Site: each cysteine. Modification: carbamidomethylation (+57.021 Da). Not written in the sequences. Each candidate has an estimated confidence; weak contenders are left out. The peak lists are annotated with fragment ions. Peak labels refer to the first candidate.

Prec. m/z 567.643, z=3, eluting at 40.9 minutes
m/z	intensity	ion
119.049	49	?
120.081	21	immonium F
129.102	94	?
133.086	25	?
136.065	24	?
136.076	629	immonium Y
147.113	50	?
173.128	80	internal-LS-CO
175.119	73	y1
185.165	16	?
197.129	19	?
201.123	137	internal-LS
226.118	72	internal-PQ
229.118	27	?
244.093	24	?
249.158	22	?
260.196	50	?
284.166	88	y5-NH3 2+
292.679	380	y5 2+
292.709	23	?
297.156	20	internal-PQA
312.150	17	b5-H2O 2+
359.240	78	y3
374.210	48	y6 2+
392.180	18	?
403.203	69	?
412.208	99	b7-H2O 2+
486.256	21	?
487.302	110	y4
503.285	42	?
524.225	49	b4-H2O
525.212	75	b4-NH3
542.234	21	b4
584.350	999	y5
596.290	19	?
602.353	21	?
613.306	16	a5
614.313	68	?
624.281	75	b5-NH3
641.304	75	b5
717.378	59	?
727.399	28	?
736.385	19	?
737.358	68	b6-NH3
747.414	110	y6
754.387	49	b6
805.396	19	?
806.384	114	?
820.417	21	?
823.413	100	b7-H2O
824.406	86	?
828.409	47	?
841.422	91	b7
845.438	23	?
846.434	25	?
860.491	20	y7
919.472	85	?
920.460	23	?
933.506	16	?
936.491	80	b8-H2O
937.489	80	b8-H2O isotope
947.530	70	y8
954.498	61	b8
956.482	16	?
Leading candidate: QFEHVLSLYPQALR
ID confidence: near certain
Other contenders: none
Mods: none | Molecular formula: C79H121N21O21 | Matched intensity: 76% | Bond coverage: 9 of 13 | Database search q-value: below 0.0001 | Order not fixed by the main ion series: Q1-H4, A12-L13

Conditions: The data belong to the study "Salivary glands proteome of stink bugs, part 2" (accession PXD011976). The specimen is from Nezara viridula. Salivary glands from four mature females dissected, crushed and sonicated in extraction buffer; reduced, alkylated, cleaned up with a 2D Clean-Up Kit, digested in solution with trypsin; LC-MS/MS on Q Exactive Plus, positive ion mode. Recorded for this sample: material: salivary glands; sex and stage: mature female; extract: soluble protein extract, trypsin digest. The proteins had been digested by trypsin. Measurements were performed with Q Exactive Plus as the instrument.